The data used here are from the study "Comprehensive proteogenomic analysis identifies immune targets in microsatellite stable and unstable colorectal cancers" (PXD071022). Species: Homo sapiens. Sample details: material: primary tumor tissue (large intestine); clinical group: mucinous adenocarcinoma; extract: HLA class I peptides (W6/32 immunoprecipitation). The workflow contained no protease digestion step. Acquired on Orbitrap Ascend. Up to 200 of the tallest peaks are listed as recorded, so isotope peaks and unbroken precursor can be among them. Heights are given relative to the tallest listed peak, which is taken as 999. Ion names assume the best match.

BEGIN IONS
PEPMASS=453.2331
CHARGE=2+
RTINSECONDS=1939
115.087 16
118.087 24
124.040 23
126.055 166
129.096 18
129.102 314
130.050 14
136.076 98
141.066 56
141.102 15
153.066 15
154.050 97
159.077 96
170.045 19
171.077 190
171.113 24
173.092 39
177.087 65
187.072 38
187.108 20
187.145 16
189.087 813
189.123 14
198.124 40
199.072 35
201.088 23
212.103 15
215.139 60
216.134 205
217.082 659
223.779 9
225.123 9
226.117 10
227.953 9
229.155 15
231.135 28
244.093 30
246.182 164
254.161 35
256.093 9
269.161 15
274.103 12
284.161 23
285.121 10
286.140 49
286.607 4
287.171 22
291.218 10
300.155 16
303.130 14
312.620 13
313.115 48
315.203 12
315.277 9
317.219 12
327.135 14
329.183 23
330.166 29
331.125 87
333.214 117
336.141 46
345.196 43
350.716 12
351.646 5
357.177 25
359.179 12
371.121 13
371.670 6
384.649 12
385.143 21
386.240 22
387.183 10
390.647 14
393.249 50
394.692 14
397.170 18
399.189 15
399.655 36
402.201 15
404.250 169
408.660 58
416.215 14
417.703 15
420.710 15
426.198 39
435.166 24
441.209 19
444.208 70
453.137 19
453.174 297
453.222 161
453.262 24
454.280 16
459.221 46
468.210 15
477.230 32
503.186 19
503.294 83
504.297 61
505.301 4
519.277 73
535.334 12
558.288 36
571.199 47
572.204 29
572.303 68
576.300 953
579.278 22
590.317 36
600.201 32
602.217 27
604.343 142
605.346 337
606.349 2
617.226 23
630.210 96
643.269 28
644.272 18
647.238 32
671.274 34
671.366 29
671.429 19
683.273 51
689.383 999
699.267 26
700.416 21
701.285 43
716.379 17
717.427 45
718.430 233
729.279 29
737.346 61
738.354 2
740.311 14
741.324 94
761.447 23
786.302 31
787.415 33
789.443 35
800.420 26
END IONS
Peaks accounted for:
ion	m/z
y1+ +V	118.087
y2+ +K	246.182
y3+ +S	333.214
y4+ +A	404.250
y5+ +D	519.277
y6+ +G	576.300
y7+ +I	689.383
y7++	345.196
b2+ +SE	217.082
b3+ +I	330.166
b8++	394.692
y2-NH3+	229.155
y3-H2O+	315.203
y4-H2O+	386.240
y6-H2O+	558.288
y8-H2O+	800.420
b2-H2O+	199.072
a2+	189.087
internal AS-H2O	141.066
internal AS	159.077
internal IG	171.113
internal SK-H2O	198.124
internal SK	216.134
internal GDA	244.093
internal DAS-H2O	256.093
internal ASK-H2O	269.161
internal DAS	274.103
internal IGD	286.140
internal ASK	287.171
internal GDAS	331.125
internal IGDA	357.177
internal DASK	402.201
Best match: SEIGDASKV 99%
Molecular formula: C37H64N10O16
Share of listed intensity explained: 51%
Bonds covered: 7 of 8
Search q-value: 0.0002
Protein's organism: Homo sapiens
Neutral mass: 904.452 Da
Probable co-eluting peptide: GEITSRAAV (2+, m/z 452.25): b2+ 187.072, y2+ 189.123, b3+ 300.155, y5+ 503.294, y6+ 604.343, y7+ 717.427